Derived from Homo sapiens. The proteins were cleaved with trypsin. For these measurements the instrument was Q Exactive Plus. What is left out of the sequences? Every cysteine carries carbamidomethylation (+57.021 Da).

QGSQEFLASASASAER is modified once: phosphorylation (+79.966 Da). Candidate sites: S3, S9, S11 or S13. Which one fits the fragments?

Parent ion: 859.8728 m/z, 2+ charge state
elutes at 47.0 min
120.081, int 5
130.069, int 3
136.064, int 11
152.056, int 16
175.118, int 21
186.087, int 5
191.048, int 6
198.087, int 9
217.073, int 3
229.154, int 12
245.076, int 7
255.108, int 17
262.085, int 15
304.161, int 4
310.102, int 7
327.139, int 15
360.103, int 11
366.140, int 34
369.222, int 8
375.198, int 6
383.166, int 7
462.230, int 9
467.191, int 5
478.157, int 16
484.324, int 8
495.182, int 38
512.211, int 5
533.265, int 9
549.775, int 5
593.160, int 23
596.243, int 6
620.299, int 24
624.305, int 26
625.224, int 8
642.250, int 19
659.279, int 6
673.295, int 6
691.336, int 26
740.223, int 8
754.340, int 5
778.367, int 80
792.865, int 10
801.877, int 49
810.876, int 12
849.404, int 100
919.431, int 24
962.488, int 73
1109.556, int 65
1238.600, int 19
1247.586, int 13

With the modification at S3, the peptide reads QGS(+79.97)QEFLASASASAER. The signal assigned to y8 at 778.367, y9 at 849.404 and y10 at 962.488 is compatible with S3 and not with S9. It is S3, and not S11, that fits y8 at 778.367, y9 at 849.404 and y10 at 962.488. y8 at 778.367, y9 at 849.404 and y10 at 962.488 can be matched with the modification on S3, but not with it on S13.

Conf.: very high, 99%
Interpreted peaks: F immonium 120.081 | y1 175.118 | b2 186.087 | b3-H3PO4 255.108 | y2 304.161 | y3 375.198 | b4-H3PO4 383.166 | y4 462.230 | b5-H3PO4 512.211 | y5 533.265 | b5-NH3 593.160 | y6 620.299 | b6-H3PO4 659.279 | y7 691.336 | b6-NH3 740.223 | y8 778.367 | precursor-H3PO4^2 810.876 | y9 849.404 | y10 962.488 | y11 1109.556 | y12 1238.600